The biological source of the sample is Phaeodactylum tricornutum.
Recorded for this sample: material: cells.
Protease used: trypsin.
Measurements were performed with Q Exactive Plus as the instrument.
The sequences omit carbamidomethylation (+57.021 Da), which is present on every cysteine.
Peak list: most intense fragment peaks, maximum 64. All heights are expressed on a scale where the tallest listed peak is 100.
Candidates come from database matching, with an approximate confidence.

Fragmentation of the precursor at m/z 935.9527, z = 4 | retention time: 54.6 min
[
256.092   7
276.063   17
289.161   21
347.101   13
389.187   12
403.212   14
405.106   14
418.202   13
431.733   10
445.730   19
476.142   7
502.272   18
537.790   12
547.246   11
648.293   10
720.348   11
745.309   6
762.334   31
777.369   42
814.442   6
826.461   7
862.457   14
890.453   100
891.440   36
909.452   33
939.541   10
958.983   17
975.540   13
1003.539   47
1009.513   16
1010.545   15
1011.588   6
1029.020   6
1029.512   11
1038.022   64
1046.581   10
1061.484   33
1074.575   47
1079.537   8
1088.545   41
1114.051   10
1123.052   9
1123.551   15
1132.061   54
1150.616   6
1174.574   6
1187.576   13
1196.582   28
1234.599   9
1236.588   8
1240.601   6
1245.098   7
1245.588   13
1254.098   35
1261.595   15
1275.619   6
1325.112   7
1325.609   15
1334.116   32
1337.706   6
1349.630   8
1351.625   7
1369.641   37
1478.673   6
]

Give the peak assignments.
289.161: y2 +NR
418.202: y3 +E
547.246: y4 +E
648.293: y5 +T
762.334: y6 +N
1061.484: y9 +GLE
1174.574: y10 +I
1261.595: y11 +S
909.452: y16 2+
958.983: y17 2+ +V
1009.513: y18 2+ +T
1038.022: y19 2+ +G
1088.545: y20 2+ +T
1132.061: y21 2+ +S
1196.582: y22 2+ +E
1254.098: y23 2+ +D
1334.116: y24 2+ +C
403.212: b3 +M[+15.9949]VR
720.348: b6 +PGY
777.369: b7 +G
389.187: b7 2+
890.453: b8 +L
445.730: b8 2+
1003.539: b9 +L
502.272: b9 2+
1074.575: b10 +A
537.790: b10 2+
1234.599: b11 +C
1349.630: b12 +D
1478.673: b13 +E
1240.601: b23 2+
745.309: y6-NH3
1029.020: y19-H2O 2+
1029.512: y19-NH3 2+
1079.537: y20-H2O 2+
1123.052: y21-H2O 2+
1123.551: y21-NH3 2+
1187.576: y22-H2O 2+
1245.098: y23-H2O 2+
1245.588: y23-NH3 2+
1325.112: y24-H2O 2+
826.461: b8-CH4SO
939.541: b9-CH4SO
862.457: a8
975.540: a9
1046.581: a10
276.063: internal CD
347.101: internal ACD
405.106: internal CDE
476.142: internal ACDE
1325.609: y24-H2O 2+ iso1

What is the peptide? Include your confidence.
M[+15.9949]VRPGYGLLACDESTGTVGTRLESIGLENTEENR (99%)